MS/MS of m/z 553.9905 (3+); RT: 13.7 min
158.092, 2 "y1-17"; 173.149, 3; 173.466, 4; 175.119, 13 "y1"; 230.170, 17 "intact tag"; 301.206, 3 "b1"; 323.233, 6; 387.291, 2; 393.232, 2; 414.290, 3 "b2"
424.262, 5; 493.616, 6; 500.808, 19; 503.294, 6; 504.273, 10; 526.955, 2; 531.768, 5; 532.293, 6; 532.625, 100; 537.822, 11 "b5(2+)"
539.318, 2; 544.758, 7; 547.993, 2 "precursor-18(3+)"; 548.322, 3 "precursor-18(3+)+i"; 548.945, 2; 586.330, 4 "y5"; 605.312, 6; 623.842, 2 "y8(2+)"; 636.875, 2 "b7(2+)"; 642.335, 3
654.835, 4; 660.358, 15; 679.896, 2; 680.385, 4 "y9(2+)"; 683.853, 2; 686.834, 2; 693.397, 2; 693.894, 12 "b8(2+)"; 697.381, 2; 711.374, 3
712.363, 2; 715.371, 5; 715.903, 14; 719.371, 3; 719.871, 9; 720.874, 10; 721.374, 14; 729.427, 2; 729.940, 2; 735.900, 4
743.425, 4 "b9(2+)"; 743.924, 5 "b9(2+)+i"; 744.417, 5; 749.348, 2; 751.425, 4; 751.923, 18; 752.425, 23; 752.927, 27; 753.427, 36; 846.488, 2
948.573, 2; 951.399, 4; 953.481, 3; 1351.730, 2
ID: [TMT6plex]-ALM[Carbamidomethyl]DK[TMT6plex]PTNVR
ID confidence: long shot
Competing matches: [TMT6plex]-ALMD[Carbamidomethyl]K[TMT6plex]PTNVR (long shot)
Observed mass: 1658.950 Da

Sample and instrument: Source organism: Thermochaetoides thermophila. Digestion was done with trypsin. Mass spectrometer: Q Exactive Plus. Fragmentation method: HCD.